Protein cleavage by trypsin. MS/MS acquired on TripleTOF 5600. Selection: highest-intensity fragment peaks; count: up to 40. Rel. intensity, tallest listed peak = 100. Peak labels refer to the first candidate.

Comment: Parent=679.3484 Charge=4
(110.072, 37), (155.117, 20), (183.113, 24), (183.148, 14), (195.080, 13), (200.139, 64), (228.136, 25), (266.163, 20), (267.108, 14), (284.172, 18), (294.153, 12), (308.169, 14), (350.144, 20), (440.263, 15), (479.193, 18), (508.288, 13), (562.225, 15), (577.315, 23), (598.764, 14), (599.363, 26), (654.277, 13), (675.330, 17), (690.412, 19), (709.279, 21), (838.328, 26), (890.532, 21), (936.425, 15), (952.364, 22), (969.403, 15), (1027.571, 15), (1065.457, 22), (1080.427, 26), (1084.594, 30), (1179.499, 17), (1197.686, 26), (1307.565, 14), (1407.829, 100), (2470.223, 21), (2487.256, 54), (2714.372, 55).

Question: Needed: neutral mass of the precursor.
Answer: M = (m/z − 1.00728) × 4 = 2713.364 Da.

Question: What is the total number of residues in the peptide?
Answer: A total of 24 residues.

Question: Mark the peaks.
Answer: y2 +HK at 284.172; y4 +GV at 440.263; y5 +H at 577.315; y6 +I at 690.412; y8 +SI at 890.532; y9 +H at 1027.571; y10 +G at 1084.594; y11 +I at 1197.686; y13 +PI at 1407.829; y22 at 2487.256; b2 +NL at 228.136; b8 at 936.425; b9 +E at 1065.457; b10 +N at 1179.499; b11 +Q at 1307.565; b11++ at 654.277; y2-H2O at 266.163; y22-NH3 at 2470.223; a2 at 200.139; precursor at 2714.372; internal-HE at 267.108; internal-PDHE at 479.193; internal-PDHETE at 709.279; imm H at 110.072

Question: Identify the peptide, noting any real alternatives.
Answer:
- NLPDHETEENQPIIGHSIIHGVHK (very high, 99%)